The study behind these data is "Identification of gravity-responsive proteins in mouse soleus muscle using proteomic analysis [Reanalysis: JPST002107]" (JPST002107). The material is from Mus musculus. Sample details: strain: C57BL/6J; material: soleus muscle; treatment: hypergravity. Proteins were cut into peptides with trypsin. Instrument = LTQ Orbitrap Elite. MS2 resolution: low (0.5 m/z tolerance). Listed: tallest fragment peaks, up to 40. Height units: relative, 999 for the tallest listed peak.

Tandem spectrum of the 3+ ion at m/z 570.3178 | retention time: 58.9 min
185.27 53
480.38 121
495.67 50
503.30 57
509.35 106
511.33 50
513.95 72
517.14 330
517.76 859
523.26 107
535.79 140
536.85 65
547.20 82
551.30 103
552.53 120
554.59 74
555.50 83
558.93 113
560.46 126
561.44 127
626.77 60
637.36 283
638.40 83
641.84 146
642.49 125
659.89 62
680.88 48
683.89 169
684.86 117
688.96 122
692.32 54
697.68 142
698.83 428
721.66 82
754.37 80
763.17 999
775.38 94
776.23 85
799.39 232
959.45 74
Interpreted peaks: y5 at 637.36 | y10²⁺ at 641.84 | y11²⁺ +L at 698.83 | y12²⁺ +E at 763.17 | b2 +AL at 185.27 | b8 at 959.45 | b8²⁺ at 480.38 | y5 M+1 at 638.40
What it could be:
* ALELFRNDIAAK(cam)YK - 35%
* other - 65%
Observed mass: 1707.932 Da